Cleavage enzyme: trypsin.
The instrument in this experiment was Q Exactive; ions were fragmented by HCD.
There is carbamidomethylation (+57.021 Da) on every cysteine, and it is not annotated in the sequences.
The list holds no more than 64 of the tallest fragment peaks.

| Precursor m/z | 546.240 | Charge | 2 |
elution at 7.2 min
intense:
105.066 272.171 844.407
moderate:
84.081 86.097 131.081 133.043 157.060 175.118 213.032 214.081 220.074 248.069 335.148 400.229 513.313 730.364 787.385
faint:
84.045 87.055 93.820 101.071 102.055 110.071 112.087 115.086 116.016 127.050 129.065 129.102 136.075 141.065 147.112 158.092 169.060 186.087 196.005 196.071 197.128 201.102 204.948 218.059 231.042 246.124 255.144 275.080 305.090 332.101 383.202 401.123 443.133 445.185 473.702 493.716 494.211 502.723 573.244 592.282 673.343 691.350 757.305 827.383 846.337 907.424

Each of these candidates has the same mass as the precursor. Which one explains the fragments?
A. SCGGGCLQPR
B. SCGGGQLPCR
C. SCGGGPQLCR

SCGGGCLQPR, labeled A. Matched ions (b and y): 11 for A, 9 for B and 9 for C.

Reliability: 99%
Fragment ions: y1 175.12 | y2 272.17 | y3 400.23 | y4 513.31 | y5 673.34 | y6 730.36 | y7 787.39 | y8 844.41 | y9++ 502.72 | b2 248.07 | b3 305.09 | y1-NH3 158.09 | y2-NH3 255.14 | y3-NH3 383.20 | y8-NH3 827.38 | y9-NH3++ 494.21 | b5-H2O 401.12 | a2 220.07 | int. CG 218.06 | int. CGG 275.08 | int. CGGG 332.10 | imm. Q-NH3 84.05 | imm. L/I 86.10 | imm. Q 101.07 | imm. R-NH3 112.09 | imm. C(cam) 133.04